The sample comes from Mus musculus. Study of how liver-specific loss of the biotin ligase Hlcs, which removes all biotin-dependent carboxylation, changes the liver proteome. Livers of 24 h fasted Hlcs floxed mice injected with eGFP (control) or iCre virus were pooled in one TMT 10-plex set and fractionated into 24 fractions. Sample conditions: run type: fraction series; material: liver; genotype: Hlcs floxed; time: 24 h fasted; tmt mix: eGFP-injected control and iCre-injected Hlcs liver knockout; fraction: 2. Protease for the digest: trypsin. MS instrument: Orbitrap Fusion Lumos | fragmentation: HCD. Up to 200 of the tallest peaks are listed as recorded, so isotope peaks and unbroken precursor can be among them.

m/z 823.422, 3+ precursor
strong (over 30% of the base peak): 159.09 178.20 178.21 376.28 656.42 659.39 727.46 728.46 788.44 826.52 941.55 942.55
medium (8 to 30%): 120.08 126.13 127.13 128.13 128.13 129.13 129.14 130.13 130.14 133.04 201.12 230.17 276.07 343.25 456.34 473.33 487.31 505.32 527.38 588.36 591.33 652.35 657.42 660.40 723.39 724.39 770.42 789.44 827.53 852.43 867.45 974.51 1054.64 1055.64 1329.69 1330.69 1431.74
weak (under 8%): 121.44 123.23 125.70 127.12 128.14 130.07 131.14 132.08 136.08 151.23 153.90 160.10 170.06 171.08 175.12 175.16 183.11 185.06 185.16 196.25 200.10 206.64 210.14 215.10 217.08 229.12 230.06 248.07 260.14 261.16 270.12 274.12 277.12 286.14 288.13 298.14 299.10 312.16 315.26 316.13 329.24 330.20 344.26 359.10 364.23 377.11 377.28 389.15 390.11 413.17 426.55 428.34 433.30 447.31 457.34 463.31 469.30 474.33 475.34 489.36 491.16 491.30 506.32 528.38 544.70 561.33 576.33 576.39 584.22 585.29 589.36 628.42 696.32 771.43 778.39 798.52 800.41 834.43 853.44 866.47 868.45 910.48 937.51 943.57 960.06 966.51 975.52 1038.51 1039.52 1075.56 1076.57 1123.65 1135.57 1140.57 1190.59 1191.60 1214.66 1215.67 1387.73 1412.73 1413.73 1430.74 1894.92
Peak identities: 376.28 [y1 +K[+229.1629]], 505.32 [y2 +E], 652.35 [y3 +M[+15.9949]], 723.39 [y4 +A], 852.43 [y5 +E], 1038.51 [y6 +W], 343.25 [b1 +[+229.1629]-L], 456.34 [b2 +L], 527.38 [b3 +A], 656.42 [b4 +E], 727.46 [b5 +A], 826.52 [b6 +V], 941.55 [b7 +D], 1054.64 [b8 +L], 1214.66 [b9 +C[+57.0215]], 1329.69 [b10 +D], 1430.74 [b11 +T], 487.31 [y2-H2O], 588.36 [y3-CH4SO], 659.39 [y4-CH4SO], 788.44 [y5-CH4SO], 834.43 [y5-H2O], 974.51 [y6-CH4SO], 1075.56 [y7-CH4SO], 1190.59 [y8-CH4SO], 1412.73 [b11-H2O], 315.26 [a1], 428.34 [a2], 628.42 [a4], 201.12 [int DL-CO], 215.10 [int VD], 217.08 [int DT], 229.12 [int DL], 248.07 [int C[+57.0215]D-CO], 260.14 [int TW-CO], 270.12 [int TW-H2O], 274.12 [int LC[+57.0215]], 276.07 [int C[+57.0215]D], 286.14 [int AVD], 288.13 [int TW], 316.13 [int WE], 359.10 [int C[+57.0215]DT-H2O], 377.11 [int C[+57.0215]DT], 389.15 [int DLC[+57.0215]], 133.04 [imm. C(cam)], 159.09 [imm. W], 230.17 [tag ion], 126.13 [reporter ion], 127.12 [reporter ion], 127.13 [reporter ion], 128.13 [reporter ion], 128.13 [reporter ion], 128.14 [reporter ion], 129.13 [reporter ion], 129.14 [reporter ion], 130.13 [reporter ion], 130.14 [reporter ion], 131.14 [reporter ion], 160.10 [imm. W iso1], 344.26 [b1 iso1], 377.28 [y1 iso1], 457.34 [b2 iso1], 506.32 [y2 iso1], 528.38 [b3 iso1], 589.36 [y3-CH4SO iso1], 657.42 [b4 iso1], 660.40 [y4-CH4SO iso1], 724.39 [y4 iso1], 728.46 [b5 iso1], 789.44 [y5-CH4SO iso1], 827.53 [b6 iso1], 853.44 [y5 iso1], 942.55 [b7 iso1], 975.52 [y6-CH4SO iso1], 1055.64 [b8 iso1], 1076.57 [y7-CH4SO iso1], 1191.60 [y8-CH4SO iso1], 1215.67 [b9 iso1], 1330.69 [b10 iso1], 1413.73 [b11-H2O iso1], 1431.74 [b11 iso1]
First choice: [+229.1629]-LLAEAVDLC[+57.0215]DTWEAM[+15.9949]EK[+229.1629]
Posterior probability: 99%
Not ruled out: n/a
PTMs: a TMT 6/10/11-plex tag on the N-terminus, carbamidomethylation on C9, oxidation on M15 and a TMT 6/10/11-plex tag on K17; Monoisotopic mass: 2467.2380 Da; Bond coverage: 16 of 16; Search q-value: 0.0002; Protein: 3-alpha-hydroxysteroid dehydrogenase type 1 (Akr1c14, Q91WT7)